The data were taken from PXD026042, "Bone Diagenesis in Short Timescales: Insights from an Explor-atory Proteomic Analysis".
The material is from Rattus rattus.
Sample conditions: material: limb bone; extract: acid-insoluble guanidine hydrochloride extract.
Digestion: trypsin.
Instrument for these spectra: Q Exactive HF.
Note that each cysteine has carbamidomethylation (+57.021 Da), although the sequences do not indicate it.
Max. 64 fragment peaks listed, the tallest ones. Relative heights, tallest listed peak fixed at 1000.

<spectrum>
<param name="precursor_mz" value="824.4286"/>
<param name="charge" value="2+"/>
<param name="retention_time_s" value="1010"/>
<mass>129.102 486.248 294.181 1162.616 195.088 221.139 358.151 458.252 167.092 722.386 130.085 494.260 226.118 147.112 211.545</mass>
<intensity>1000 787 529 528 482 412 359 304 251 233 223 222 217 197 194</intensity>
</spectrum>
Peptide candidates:
1) KYGHPDTLNKAEFK | 0.90
PTMs: none; Chemical formula: C75H114N20O22; Calculated monoisotopic mass: 1646.8417 Da; Explained intensity: 82%; Bond coverage: 4 of 13; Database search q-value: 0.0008; Measured neutral mass: 1646.843 Da; Order taken from the database: K1-H4, P5-K10, A11-E12
Peaks accounted for: 129.10 [y1-H2O], 130.09 [y1-NH3], 147.11 [y1], 167.09 [internal-GH-CO], 195.09 [internal-GH], 294.18 [y2], 358.15 [internal-YGH], 458.25 [a4], 486.25 [b4], 494.26 [y4], 1162.62 [y10]